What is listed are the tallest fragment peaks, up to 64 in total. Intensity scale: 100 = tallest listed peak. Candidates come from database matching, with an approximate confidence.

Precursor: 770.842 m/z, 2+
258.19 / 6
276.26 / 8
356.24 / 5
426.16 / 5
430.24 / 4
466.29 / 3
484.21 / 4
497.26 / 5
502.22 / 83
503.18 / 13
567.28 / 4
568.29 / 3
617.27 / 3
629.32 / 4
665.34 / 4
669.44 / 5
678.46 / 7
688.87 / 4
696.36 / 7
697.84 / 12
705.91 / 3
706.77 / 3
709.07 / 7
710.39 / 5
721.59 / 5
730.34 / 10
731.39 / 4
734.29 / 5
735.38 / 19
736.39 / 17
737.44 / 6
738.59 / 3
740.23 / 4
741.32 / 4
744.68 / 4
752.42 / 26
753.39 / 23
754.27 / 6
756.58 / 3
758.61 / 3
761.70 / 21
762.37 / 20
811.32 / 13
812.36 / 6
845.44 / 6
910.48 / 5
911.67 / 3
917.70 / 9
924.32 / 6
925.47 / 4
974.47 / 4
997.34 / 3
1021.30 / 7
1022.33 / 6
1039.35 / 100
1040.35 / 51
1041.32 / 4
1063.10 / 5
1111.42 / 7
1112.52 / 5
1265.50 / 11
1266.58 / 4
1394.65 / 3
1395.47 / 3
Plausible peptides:
- GKEDHEDLDPEEK (99%)
Mods: none
Molecular formula: C63H97N17O28
Matched intensity: 62%
Cleavages seen: 8 of 12
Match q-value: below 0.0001
Neutral mass: 1539.669 Da
Stretches of unproven order: G1-D4, P10-E11
Fragment annotation: 258.19 y2-18, 276.26 y2, 430.24 b4, 484.21 y4-18, 502.22 y4, 503.18 y4 M+1, 567.28 b5, 617.27 y5, 696.36 b6, 697.84 b12^2, 730.34 y6, 731.39 y6 M+1, 761.70 parent-18^2, 811.32 b7, 812.36 b7 M+1, 845.44 y7, 924.32 b8, 925.47 b8 M+1, 974.47 y8, 1039.35 b9, 1040.35 b9 M+1, 1111.42 y9, 1112.52 y9 M+1, 1265.50 b11, 1266.58 b11 M+1, 1394.65 b12, 1395.47 b12 M+1

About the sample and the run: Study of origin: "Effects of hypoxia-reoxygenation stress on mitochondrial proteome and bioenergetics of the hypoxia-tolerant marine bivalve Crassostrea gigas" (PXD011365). Material from Magallana gigas was analysed. Recorded for this sample: material: gill mitochondria; extract: phosphoprotein-enriched mitochondrial proteins. Peptides were generated by digestion with trypsin. The fragment scans are low resolution (about ±0.5 m/z).